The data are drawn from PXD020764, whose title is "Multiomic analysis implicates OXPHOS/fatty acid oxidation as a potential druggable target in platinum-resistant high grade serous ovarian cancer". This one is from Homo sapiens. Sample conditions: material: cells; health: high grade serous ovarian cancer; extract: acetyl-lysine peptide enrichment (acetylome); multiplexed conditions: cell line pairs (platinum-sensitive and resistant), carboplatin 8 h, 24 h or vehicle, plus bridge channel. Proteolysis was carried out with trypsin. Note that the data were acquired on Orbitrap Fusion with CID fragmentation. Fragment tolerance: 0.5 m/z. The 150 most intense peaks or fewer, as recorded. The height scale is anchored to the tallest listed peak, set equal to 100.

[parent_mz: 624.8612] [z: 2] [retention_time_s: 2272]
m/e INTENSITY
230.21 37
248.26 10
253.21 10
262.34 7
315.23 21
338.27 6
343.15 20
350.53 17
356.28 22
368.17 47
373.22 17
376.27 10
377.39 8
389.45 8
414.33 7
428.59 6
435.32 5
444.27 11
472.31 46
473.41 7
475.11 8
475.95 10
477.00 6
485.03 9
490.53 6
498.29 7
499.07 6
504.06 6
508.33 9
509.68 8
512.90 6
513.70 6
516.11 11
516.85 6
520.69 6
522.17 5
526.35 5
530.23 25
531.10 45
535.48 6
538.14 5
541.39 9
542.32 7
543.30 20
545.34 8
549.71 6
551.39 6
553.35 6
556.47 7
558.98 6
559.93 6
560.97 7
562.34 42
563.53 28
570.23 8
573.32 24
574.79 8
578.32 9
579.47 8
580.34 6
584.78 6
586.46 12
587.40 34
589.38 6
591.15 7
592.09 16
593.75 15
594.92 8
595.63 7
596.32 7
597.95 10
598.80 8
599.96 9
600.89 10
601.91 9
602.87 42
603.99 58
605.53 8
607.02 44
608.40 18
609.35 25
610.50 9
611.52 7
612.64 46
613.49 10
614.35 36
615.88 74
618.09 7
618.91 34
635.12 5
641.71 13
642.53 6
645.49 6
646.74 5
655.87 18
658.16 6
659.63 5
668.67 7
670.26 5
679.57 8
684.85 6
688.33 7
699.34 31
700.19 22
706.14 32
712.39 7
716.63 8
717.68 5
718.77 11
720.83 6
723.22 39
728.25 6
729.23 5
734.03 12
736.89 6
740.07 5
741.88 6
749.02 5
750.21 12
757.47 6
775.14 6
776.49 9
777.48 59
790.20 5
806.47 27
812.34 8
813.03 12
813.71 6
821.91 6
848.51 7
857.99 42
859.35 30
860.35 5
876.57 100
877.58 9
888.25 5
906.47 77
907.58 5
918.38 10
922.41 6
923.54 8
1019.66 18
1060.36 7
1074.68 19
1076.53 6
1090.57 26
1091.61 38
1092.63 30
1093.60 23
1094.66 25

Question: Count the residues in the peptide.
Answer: Length: 8 residues.

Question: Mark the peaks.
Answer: 373.22 y3 +PTR; 543.30 y4 +K(+42.01); 614.35 y5 +A; 777.48 y6 +Y; 906.47 y7 +E; 343.15 b1 +(+229.16)-I; 472.31 b2 +E; 876.57 b5 +YAK(+42.01); 1074.68 b7 +PT; 526.35 y4-NH3; 596.32 y5-H2O; 315.23 a1; 444.27 a2; 615.88 parent-H2O++; 473.41 b2 iso1; 877.58 b5 iso1; 907.58 y7 iso1

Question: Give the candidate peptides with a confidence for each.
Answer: (+229.16)-IEYAK(+42.01)PTR
Confidence: very strong

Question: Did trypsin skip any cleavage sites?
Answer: The peptide contains none.

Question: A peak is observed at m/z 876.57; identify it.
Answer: The ion b5 gives the peak at m/z 876.57; it corresponds to the first 5 residues (IEYAK), charge 1+.

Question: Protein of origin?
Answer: Heterogeneous nuclear ribonucleoprotein L (HNRNPL, P14866), residues 265 to 272.

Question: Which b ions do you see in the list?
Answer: b1, b2, b5 and b7.